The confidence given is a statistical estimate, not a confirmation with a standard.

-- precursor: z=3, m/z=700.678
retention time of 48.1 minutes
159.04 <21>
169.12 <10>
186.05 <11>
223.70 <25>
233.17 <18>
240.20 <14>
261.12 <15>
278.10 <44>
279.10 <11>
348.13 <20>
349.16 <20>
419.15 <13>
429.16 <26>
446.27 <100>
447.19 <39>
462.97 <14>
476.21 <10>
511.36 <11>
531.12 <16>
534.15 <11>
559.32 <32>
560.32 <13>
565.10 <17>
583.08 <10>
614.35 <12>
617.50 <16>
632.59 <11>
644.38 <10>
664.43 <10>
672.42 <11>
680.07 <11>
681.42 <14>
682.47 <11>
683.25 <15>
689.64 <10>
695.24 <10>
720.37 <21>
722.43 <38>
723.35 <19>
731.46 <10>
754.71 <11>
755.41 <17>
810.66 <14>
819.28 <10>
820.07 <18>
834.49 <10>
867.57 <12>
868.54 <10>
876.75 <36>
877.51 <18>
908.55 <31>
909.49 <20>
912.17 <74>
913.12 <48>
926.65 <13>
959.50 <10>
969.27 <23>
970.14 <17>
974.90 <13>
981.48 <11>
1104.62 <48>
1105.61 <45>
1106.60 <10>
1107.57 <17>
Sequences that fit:
  YNANEFQ[+0.9840]KPVWYLPSSR (likely, 70%)
  YNAN[+0.9840]EFQKPVWYLPSSR (long shot, 10%)
The doubt is over which residue is modified.
Observed mass: 2099.012 Da
Assigned peaks, assuming the first:
  446.27 y(4)
  223.70 y(4) 2+
  559.32 y(5) +L
  722.43 y(6) +Y
  908.55 y(7) +W
  1104.62 y(9) +PV
  912.17 y(15) 2+
  969.27 y(16) 2+ +N
  278.10 b(2) +YN
  261.12 b(2)-NH3
  349.16 y(3) or b(3)
  867.57 b(14)-H2O 2+ or y(14)-H2O 2+
  876.75 y(14) 2+ or b(14) 2+
  159.04 W immonium
  447.19 y(4) isotope
  560.32 y(5) isotope
  723.35 y(6) isotope
  909.49 y(7) isotope

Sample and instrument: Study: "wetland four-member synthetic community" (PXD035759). Recorded for this sample: organism: Ruminiclostridium cellulolyticum + Desulfovibrio vulgaris + Methanospirillum hungatei + Methanosaeta concilii; strain: H10 + Hildenborough + JF-1 + GP6; material: cells (quad-culture cell pellet); medium: modified VM medium with 10 g/L cellulose. Proteins were cut into peptides with trypsin. Acquired on LTQ Orbitrap Elite with HCD. Expect fragment mass errors of up to 0.5 m/z.